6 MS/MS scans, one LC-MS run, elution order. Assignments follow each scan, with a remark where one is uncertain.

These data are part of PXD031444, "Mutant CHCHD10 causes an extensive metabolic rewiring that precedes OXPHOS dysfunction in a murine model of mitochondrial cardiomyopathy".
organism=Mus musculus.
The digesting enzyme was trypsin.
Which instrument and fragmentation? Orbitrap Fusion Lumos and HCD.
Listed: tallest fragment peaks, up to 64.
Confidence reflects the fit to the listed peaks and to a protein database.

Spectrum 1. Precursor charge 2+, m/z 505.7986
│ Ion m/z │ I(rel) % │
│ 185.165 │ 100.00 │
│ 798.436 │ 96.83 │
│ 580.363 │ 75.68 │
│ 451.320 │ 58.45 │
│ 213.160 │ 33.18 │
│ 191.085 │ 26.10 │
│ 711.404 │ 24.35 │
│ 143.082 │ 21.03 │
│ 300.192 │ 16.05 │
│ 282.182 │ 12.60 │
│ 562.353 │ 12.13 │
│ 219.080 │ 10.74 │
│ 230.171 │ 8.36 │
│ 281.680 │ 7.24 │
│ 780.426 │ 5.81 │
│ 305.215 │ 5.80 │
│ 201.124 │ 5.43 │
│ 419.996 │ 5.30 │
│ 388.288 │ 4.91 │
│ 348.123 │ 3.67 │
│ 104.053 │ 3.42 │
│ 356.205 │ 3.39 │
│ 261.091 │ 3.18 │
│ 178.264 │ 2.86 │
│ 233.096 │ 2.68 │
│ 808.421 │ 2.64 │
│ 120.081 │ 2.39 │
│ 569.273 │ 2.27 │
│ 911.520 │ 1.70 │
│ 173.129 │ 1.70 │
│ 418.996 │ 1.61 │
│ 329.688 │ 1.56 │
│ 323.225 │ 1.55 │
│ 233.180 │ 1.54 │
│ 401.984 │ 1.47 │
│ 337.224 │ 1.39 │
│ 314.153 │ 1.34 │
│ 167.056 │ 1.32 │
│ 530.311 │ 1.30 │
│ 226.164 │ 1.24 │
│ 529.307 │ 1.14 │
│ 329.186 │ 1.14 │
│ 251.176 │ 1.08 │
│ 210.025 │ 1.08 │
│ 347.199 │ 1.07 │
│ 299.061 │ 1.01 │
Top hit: no peptide assigned

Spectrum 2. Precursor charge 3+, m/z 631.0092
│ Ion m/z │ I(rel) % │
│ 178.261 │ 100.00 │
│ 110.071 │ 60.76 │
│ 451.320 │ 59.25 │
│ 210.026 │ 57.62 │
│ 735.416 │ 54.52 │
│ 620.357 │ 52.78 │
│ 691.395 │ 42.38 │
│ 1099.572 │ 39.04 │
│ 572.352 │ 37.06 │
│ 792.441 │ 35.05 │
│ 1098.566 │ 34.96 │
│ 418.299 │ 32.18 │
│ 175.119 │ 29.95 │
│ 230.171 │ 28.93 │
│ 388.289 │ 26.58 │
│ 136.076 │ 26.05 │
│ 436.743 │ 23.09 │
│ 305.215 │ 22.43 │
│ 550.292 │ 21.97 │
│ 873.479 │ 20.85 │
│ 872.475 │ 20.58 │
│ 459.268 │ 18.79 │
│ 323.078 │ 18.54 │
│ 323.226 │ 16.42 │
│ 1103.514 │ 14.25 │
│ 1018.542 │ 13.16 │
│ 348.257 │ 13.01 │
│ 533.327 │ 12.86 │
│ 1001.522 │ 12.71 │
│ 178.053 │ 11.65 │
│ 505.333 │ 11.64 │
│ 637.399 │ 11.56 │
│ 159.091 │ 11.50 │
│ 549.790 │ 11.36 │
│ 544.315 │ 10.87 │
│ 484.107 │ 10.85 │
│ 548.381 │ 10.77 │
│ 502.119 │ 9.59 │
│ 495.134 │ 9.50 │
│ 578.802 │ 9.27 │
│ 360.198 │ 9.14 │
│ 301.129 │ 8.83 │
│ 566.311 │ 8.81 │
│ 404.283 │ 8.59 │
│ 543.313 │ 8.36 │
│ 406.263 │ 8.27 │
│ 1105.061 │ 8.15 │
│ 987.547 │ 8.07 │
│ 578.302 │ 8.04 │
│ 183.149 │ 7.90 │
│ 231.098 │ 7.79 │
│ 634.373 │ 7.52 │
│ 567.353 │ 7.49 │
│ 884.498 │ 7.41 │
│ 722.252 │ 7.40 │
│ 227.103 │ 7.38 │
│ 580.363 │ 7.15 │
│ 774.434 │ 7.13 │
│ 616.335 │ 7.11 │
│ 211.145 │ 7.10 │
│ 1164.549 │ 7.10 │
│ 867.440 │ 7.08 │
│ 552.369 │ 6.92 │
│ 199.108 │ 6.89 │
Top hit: no confident match

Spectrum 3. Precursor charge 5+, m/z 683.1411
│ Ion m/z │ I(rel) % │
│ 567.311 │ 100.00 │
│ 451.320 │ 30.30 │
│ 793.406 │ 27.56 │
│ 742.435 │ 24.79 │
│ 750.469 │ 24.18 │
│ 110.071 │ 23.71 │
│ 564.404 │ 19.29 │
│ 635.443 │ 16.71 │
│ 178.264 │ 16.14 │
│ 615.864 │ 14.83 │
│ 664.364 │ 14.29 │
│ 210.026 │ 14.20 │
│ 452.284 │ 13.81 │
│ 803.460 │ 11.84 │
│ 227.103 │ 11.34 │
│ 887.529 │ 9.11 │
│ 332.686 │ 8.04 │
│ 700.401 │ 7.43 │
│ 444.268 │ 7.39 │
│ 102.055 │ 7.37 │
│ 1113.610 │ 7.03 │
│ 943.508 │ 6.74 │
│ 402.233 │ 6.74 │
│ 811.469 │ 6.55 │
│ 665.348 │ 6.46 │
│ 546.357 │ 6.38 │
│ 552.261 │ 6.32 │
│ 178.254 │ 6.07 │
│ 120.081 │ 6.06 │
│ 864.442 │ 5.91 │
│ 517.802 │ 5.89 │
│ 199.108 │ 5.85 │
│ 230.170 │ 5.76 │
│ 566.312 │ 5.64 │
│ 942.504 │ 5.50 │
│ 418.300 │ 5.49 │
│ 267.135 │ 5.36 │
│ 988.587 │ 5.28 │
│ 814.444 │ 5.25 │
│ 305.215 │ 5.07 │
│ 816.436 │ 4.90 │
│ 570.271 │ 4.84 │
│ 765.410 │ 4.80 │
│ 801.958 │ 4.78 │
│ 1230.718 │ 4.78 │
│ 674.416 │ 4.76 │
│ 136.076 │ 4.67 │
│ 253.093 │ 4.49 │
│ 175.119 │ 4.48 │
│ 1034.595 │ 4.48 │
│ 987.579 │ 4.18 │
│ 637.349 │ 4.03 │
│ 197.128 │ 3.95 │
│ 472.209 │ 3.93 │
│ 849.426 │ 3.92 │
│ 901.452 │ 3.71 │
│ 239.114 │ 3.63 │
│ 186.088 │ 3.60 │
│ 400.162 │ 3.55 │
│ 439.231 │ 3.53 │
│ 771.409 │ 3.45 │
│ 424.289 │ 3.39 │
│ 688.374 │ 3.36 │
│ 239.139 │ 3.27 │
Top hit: no confident match

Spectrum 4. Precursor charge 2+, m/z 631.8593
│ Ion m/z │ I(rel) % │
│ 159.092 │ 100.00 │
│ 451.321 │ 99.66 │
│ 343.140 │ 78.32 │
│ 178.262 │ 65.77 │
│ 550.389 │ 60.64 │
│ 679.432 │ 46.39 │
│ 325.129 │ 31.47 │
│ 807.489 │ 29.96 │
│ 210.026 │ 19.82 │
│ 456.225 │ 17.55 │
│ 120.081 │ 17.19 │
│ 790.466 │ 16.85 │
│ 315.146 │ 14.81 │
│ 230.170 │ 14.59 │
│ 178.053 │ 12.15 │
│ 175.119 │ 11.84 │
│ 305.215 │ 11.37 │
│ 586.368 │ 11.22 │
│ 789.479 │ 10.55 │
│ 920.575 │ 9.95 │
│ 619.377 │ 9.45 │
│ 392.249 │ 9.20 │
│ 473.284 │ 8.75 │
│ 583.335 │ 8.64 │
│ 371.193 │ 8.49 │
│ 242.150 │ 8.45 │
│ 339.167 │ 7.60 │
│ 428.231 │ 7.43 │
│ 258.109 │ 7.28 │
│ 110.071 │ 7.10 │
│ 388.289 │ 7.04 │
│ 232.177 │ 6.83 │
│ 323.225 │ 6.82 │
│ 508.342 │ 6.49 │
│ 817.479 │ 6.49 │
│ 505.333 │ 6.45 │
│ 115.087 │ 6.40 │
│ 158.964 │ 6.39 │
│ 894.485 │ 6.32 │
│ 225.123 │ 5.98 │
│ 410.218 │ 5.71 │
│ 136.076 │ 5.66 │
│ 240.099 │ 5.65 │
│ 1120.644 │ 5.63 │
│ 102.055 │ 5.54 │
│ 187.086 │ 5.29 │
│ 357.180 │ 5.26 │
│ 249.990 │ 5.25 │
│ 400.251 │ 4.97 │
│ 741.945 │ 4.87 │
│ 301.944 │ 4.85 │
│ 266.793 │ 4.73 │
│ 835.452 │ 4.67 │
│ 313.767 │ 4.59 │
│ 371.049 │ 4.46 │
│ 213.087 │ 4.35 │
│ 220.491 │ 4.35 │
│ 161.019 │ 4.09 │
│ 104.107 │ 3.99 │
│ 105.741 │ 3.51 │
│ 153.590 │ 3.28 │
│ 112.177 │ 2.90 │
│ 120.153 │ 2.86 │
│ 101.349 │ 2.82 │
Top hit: [Acetyl]-LHYQEVK[TMTpro] (possible, 55%); else something unlisted (possible, 45%)
Identified fragments: 102.055 immonium E | 110.071 immonium H | 136.076 immonium Y | 305.215 cleaved tag | 339.167 int. QEV-H2O | 357.180 int. QEV | 428.231 a_3 | 451.321 y_1 | 456.225 b_3 | 550.389 y_2 | 679.432 y_3 | 789.479 y_4-H2O | 790.466 y_4-NH3 | 807.489 y_4

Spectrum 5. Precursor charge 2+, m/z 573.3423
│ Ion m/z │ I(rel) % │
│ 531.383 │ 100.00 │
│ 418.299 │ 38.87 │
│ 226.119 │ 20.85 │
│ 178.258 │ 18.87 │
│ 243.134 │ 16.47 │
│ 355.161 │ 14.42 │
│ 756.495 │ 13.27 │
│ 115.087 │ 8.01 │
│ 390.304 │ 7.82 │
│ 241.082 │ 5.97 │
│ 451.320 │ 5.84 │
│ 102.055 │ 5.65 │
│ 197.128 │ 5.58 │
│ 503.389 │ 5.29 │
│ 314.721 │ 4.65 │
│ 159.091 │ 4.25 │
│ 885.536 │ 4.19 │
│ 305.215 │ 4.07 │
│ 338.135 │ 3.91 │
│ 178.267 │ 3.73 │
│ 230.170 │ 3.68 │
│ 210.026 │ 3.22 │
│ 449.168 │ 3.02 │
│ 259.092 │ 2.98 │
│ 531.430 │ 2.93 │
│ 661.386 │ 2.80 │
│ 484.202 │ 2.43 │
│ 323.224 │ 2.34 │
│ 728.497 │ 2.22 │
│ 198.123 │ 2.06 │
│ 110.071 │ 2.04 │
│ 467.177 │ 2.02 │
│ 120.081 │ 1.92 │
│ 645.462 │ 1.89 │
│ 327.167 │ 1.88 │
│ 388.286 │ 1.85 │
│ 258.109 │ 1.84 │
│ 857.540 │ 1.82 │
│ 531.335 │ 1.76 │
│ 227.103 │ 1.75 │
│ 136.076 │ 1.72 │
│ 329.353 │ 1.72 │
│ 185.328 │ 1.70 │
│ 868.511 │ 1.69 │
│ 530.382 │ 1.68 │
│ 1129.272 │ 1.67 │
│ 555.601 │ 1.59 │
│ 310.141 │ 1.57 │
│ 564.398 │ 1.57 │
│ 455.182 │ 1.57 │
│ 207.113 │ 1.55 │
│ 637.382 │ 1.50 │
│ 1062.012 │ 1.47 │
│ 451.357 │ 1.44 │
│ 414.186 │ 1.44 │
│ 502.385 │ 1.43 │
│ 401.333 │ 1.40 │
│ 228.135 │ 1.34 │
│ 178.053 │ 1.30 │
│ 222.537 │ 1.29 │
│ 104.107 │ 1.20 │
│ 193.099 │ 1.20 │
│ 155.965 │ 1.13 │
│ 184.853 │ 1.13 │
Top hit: no reliable match

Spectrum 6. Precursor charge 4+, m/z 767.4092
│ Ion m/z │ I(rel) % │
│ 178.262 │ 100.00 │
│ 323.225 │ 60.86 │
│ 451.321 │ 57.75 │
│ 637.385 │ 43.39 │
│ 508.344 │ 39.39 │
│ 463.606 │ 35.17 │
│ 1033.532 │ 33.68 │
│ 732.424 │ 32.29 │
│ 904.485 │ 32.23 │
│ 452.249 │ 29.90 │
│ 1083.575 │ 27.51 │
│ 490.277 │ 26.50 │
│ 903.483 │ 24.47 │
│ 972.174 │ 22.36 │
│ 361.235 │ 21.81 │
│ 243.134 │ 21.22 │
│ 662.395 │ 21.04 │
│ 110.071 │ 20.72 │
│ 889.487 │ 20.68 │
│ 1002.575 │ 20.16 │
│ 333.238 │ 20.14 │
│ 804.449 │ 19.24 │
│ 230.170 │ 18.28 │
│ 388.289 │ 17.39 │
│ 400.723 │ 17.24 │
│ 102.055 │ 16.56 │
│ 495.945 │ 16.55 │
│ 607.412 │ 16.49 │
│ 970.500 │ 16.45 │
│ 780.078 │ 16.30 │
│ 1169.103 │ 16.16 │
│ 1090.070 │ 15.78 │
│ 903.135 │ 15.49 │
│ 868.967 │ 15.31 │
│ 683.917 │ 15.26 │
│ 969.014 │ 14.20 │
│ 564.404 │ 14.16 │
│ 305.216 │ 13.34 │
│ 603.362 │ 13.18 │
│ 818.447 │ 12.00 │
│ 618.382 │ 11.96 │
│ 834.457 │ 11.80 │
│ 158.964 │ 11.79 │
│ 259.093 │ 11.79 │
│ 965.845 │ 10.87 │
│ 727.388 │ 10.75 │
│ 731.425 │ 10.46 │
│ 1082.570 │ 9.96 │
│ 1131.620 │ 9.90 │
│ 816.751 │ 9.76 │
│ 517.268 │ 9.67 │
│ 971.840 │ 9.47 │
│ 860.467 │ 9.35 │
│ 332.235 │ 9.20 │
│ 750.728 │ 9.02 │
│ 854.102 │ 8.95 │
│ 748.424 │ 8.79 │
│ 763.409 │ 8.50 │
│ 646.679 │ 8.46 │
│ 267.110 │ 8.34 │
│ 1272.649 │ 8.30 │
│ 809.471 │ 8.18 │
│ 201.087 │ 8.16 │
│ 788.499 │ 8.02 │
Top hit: no peptide assigned